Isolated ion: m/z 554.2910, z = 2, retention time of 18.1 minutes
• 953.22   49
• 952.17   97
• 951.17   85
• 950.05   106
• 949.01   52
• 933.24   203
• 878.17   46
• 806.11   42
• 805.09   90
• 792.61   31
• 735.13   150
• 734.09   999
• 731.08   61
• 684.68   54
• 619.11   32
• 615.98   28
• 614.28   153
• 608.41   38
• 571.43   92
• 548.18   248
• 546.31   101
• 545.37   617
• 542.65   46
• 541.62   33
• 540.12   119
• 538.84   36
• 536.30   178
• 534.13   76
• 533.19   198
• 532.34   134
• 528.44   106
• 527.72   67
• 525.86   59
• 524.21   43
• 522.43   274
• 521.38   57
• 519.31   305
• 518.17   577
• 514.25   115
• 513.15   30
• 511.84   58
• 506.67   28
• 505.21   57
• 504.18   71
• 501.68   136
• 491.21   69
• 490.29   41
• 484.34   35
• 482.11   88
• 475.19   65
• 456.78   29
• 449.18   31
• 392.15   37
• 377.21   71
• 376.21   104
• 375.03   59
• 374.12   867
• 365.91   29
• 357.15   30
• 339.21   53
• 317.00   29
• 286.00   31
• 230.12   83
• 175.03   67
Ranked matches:
1) [TMT6plex]-FNQDAQR (highly likely, 95%)
Molecular formula: C44[13C]4H75N14[15N]O15; Calculated mass: 1106.5672 Da; Precursor mass error: +0.3 ppm; Matched intensity: 41%; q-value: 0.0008; Stretches of unproven order: none
Fragment assignments:
  175.03 y(1)
  286.00 y(2)-NH3
  374.12 y(3)
  375.03 y(3) M+1
  491.21 b(2)
  545.37 precursor-H2O++
  619.11 b(3)
  731.08 y(6)
  734.09 b(4)
  735.13 b(4) M+1
  805.09 b(5)
  806.11 b(5) M+1
  933.24 b(6)

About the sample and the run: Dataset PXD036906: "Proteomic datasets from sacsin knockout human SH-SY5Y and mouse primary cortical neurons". Sample species: Mus musculus. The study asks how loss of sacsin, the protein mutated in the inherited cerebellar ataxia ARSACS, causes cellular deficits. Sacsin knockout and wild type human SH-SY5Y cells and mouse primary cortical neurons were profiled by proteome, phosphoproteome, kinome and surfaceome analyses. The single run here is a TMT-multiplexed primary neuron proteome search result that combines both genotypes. Protease for the digest: trypsin. The peptide ions were fragmented by CID. The fragment scans are low resolution (about ±0.5 m/z).